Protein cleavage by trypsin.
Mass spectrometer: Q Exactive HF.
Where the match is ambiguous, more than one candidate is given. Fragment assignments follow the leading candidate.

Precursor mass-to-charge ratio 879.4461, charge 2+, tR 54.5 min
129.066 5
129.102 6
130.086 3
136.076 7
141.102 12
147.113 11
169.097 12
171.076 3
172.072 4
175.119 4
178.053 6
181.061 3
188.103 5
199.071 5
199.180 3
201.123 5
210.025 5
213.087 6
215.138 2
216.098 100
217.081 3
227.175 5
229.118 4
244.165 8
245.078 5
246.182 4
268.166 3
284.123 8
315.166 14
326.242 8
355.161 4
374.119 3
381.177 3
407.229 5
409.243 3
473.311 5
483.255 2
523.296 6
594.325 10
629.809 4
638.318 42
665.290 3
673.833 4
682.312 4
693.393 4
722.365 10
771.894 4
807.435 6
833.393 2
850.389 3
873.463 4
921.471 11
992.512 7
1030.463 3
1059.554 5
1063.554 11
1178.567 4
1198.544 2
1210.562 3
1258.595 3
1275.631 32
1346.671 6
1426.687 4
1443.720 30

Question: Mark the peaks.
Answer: 147.113 y1, 246.182 y2, 409.243 y3, 594.325 y5, 693.393 y6, 807.435 y7, 921.471 y8, 992.512 y9, 1063.554 y10, 1178.567 y11, 1275.631 y12, 638.318 y12^2+, 1346.671 y13, 673.833 y13^2+, 1443.720 y14, 722.365 y14^2+, 771.894 y15^2+, 216.098 b2, 315.166 b3, 483.255 b5, 129.102 y1-18, 130.086 y1-17, 1258.595 y12-17, 629.809 y12-17^2+, 1426.687 y14-17, 199.071 b2-17, 188.103 a2, 141.102 int. PA-28, 169.097 int. PA, 213.087 int. PD, 268.166 int. VPA, 284.123 int. APD, 355.161 int. APDA, 381.177 int. PAPD, 136.076 Y immonium

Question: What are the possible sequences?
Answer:
- TNVPAPDAANNVANYVK | 99%

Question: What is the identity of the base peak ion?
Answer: The m/z 216.098 peak is b2, meaning the first 2 residues (TN), charge 1+.